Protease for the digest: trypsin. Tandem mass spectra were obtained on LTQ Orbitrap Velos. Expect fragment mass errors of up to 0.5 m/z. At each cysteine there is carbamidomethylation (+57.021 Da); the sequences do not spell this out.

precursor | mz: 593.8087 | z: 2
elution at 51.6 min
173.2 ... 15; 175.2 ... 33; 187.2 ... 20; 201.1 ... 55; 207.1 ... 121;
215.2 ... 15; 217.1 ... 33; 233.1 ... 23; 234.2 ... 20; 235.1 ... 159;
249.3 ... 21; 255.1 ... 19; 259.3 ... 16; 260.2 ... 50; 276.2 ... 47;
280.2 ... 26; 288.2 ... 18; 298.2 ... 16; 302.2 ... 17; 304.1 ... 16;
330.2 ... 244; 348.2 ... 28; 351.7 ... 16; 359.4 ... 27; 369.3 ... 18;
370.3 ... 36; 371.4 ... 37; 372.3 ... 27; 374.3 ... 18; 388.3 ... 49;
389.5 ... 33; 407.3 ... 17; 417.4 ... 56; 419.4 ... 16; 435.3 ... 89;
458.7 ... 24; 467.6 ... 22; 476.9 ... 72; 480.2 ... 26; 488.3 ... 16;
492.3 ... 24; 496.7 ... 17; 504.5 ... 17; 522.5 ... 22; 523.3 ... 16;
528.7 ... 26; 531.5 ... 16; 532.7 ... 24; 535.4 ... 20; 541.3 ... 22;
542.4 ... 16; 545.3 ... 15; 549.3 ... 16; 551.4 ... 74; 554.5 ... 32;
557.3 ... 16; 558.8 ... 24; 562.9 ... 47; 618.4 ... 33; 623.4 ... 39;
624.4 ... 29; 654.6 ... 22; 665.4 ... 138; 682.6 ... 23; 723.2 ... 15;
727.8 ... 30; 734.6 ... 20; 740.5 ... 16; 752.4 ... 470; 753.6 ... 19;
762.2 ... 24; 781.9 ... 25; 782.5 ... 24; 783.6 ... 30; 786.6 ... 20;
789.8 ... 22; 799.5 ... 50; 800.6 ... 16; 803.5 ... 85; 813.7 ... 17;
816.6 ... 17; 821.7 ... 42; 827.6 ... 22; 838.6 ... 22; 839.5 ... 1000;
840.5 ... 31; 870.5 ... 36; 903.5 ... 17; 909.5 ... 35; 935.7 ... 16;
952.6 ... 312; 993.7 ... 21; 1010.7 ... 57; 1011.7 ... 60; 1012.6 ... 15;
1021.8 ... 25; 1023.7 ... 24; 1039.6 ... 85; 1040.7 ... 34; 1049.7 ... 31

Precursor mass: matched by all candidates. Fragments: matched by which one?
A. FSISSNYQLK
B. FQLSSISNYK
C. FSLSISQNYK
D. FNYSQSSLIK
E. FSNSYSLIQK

(A)

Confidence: secure
Annotation:
  260.2 y2+
  388.3 y3+
  551.4 y4+
  665.4 y5+
  752.4 y6+
  839.5 y7+
  952.6 y8+
  1039.6 y9+
  235.1 b2+
  348.2 b3+
  435.3 b4+
  799.5 b7+
  370.3 y3-H2O+
  371.4 y3-NH3+
  217.1 b2-H2O+
  330.2 b3-H2O+
  417.4 b4-H2O+
  618.4 b6-H2O+
  909.5 b8-H2O+
  207.1 a2+
  753.6 y6+ M+1
  800.6 b7+ M+1
  840.5 y7+ M+1